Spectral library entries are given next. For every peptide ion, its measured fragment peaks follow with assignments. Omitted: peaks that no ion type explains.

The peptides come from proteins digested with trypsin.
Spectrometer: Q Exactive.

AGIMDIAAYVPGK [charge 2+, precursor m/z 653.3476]
101.072 : 3% "a_2", 104.054 : 6% "immonium M", 129.103 : 7% "y_1-H2O", 130.087 : 3% "y_1-NH3",
136.076 : 6% "immonium Y", 147.113 : 10% "y_1", 197.130 : 3% "VP internal", 204.135 : 9% "y_2",
214.156 : 4% "a_3", 242.151 : 27% "b_3", 247.076 : 5% "MD internal", 283.178 : 4% "y_3-H2O",
301.188 : 100% "y_3", 306.146 : 7% "AAY internal", 360.159 : 5% "IMD internal", 371.193 : 6% "DIAA internal",
400.257 : 12% "y_4", 405.213 : 5% "AAYV internal", 488.217 : 7% "b_5", 563.325 : 4% "y_5",
634.362 : 7% "y_6", 705.396 : 18% "y_7", 818.481 : 7% "y_8", 933.509 : 13% "y_9",
1064.551 : 10% "y_10"
Confidence: 0.99

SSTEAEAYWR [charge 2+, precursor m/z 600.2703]
84.045 : 15% "immonium E-H2O", 102.056 : 15% "immonium E", 147.077 : 24% "a_2", 175.072 : 18% "b_2",
175.120 : 24% "y_1", 258.109 : 28% "b_3-H2O", 361.199 : 17% "y_2", 504.235 : 17% "y_8-H2O 2+",
524.265 : 25% "y_3", 595.301 : 52% "y_4", 724.345 : 60% "y_5", 795.382 : 100% "y_6",
924.424 : 49% "y_7", 1025.473 : 30% "y_8"
Confidence: 0.99

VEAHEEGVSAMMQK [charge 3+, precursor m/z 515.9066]
110.072 : 22% "immonium H", 129.103 : 32% "y_1-H2O", 131.082 : 25% "SA-CO internal", 147.113 : 21% "y_1",
159.077 : 16% "SA internal", 201.124 : 30% "a_2", 209.104 : 20% "AH internal", 229.119 : 16% "b_2",
257.162 : 18% "y_2-H2O", 258.146 : 29% "y_2-NH3", 260.108 : 14% "MQ internal", 275.172 : 28% "y_2",
290.118 : 17% "SAM internal", 300.157 : 29% "b_3", 338.147 : 21% "EAH internal", 406.214 : 41% "y_3",
437.216 : 13% "b_4", 467.190 : 11% "EAHE internal", 537.255 : 57% "y_4", 566.259 : 15% "b_5",
608.292 : 36% "y_5", 623.785 : 14% "y_11 2+", 695.323 : 100% "y_6", 714.819 : 14% "y_13-H2O 2+",
723.825 : 13% "y_13 2+", 724.328 : 19% "a_7", 752.325 : 99% "b_7", 851.401 : 28% "b_8",
1109.501 : 13% "y_10"
Confidence: 0.99

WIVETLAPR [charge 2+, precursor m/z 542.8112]
86.097 : 25% "immonium L/I", 159.093 : 31% "immonium W", 175.120 : 12% "y_1", 255.150 : 32% "y_2-NH3",
300.172 : 29% "b_2", 343.209 : 7% "y_3", 456.295 : 9% "y_4", 557.343 : 27% "y_5",
686.388 : 33% "y_6", 785.456 : 100% "y_7", 898.543 : 17% "y_8"
Confidence: 0.99